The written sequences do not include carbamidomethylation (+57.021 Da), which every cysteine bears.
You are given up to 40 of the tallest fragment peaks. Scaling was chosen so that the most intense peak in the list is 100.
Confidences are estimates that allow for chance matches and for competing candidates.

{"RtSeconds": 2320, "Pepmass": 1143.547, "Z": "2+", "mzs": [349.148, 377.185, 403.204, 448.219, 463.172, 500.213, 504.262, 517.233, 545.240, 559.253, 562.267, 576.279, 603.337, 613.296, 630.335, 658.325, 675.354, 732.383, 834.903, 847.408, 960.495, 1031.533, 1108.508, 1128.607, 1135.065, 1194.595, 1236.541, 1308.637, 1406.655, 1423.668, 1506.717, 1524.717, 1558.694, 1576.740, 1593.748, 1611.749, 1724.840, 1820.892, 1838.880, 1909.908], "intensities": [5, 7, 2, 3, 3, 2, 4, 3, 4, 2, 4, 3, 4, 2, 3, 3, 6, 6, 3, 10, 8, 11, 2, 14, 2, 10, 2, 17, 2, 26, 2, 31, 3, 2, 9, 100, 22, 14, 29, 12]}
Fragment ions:
b3 377.185
b4 448.219
b5-17 545.240
b5 562.267
y5 603.337
b6-17 658.325
b6 675.354
y6 732.383
y7 847.408
y8 960.495
y9 1031.533
y10 1194.595
y11 1308.637
y12-17 1406.655
y12 1423.668
y13-18 1506.717
y13 1524.717
y14-18 1593.748
y14 1611.749
y15 1724.840
y16 1838.880
y17 1909.908
Top hit: VNYANISTN(deam)NYALDEVEEVK
Probability: 0.95
Calculated mass: 2285.0699 Da
Matched intensity: 82%
Bonds covered: 13 of 19
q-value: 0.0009
Observed mass: 2285.079 Da
Order not fixed by the main ion series: V1-Y3, V16-K20

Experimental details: The sample was sourced from Arabidopsis thaliana. Sample conditions: strain: Col-0; time: 2.5 weeks growth; medium: soil, 16 hour photoperiod. The protein sample was treated with trypsin for digestion. The spectra were recorded on Q Exactive.